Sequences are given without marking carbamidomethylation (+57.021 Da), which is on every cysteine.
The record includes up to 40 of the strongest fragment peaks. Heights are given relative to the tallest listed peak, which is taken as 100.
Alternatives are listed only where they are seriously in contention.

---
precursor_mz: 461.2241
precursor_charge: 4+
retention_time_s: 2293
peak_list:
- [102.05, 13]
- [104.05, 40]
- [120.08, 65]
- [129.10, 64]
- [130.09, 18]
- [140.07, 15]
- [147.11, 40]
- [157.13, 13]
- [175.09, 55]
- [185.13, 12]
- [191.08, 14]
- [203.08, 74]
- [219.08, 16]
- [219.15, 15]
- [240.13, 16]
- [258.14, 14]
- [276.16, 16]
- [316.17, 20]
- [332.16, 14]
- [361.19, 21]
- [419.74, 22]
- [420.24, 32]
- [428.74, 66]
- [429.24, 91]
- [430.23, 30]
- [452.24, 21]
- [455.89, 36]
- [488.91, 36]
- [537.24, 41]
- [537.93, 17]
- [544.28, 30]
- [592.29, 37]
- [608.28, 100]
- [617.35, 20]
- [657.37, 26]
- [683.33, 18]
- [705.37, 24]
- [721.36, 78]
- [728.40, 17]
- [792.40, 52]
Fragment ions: 102.05 -> imm. E, 104.05 -> imm. M, 129.10 -> y1-H2O, 130.09 -> y1-NH3, 147.11 -> y1, 258.14 -> y2-H2O, 276.16 -> y2, 361.19 -> y7++, 608.28 -> y6, 721.36 -> y7
Hits:
1. TNIMHNHSVSLSSGTEK: likely
Neutral mass: 1840.867 Da

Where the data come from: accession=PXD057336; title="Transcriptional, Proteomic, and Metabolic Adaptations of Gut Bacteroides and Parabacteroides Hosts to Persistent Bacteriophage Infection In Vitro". Digest: trypsin. The instrument was Orbitrap Exploris 480, and the fragmentation method was HCD.